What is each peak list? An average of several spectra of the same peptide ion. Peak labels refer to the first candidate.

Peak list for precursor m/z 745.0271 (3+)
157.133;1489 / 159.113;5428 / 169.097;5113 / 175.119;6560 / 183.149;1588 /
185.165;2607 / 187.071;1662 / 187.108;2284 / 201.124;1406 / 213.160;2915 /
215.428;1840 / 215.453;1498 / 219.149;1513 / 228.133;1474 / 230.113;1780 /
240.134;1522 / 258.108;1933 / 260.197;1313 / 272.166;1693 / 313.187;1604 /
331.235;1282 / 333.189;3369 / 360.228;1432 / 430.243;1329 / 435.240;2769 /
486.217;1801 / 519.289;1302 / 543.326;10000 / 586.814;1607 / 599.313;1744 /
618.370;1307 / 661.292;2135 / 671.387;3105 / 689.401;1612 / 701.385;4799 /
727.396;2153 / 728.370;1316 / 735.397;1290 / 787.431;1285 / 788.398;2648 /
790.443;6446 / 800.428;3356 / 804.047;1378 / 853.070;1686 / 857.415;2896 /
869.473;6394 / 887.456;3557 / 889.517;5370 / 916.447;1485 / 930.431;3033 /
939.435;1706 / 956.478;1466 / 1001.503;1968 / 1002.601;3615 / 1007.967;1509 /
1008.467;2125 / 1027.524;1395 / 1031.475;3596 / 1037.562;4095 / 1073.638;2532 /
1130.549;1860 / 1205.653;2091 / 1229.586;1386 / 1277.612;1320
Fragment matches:
ion	m/z
y5	543.326
y1	175.119
y8	887.456
y3	333.189
y7	800.428
y6	671.387
y9	1001.503
y5 2+	272.166
y11	1229.586
Rank 1: (pam)-FDGNACVLLNNNSEQPIGTR
Match probability: 99%
Chemical formula: C93H149N29O33S; Stretches of unproven order: F1-L9, P16-I17, G18-T19

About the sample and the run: The biological source of the sample is Escherichia coli. Ion dissociation was performed by HCD.